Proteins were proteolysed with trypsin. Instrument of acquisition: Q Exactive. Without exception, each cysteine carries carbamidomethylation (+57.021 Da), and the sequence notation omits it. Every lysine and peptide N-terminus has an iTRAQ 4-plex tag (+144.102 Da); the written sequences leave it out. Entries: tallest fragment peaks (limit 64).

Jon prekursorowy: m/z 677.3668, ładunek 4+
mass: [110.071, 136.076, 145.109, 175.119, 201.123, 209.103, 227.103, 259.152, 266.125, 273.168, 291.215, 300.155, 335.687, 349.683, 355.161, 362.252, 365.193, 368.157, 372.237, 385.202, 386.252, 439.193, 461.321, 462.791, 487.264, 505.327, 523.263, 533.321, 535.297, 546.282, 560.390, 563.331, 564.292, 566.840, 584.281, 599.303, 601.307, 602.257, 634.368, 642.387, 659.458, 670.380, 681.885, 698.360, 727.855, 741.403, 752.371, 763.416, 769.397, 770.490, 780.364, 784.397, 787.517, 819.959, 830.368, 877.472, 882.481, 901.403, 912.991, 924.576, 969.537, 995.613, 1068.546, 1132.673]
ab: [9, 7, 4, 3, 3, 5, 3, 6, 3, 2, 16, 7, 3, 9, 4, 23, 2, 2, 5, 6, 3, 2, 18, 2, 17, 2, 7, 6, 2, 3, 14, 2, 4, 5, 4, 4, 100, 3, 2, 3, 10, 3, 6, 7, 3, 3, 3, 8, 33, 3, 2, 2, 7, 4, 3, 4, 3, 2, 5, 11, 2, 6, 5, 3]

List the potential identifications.
1. NIDNPAIADIYTEHAHQVVVAK (confidence 0.99)

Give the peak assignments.
291.22 = y1 | 362.25 = y2 | 461.32 = y3 | 560.39 = y4 | 659.46 = y5 | 787.52 = y6 | 924.58 = y7 | 462.79 = y7(2+) | 995.61 = y8 | 1132.67 = y9 | 566.84 = y9(2+) | 681.89 = y11(2+) | 763.42 = y12(2+) | 819.96 = y13(2+) | 877.47 = y14(2+) | 912.99 = y15(2+) | 969.54 = y16(2+) | 259.15 = b1 | 372.24 = b2 | 487.26 = b3 | 601.31 = b4 | 698.36 = b5 | 769.40 = b6 | 882.48 = b7 | 1068.55 = b9 | 770.49 = y6-NH3 | 584.28 = b4-NH3 | 752.37 = b6-NH3 | 741.40 = a6 | 209.10 = int. HA | 266.13 = int. HQ | 300.16 = int. IAD | 365.19 = int. HQV | 368.16 = int. TEH | 439.19 = int. TEHA | 110.07 = immonium H | 136.08 = immonium Y | 145.11 = intact tag

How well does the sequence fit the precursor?
We calculate m/z 677.3668, so the error is 0.0 ppm.

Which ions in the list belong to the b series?
b1, b2, b3, b4, b5, b6, b7 and b9.

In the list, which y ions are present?
y1, y2, y3, y4, y5, y6, y7, y8, y9, y11, y12, y13, y14, y15 and y16.

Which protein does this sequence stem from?
WD repeat-containing protein 1 (Wdr1, O88342), residues 44 to 65.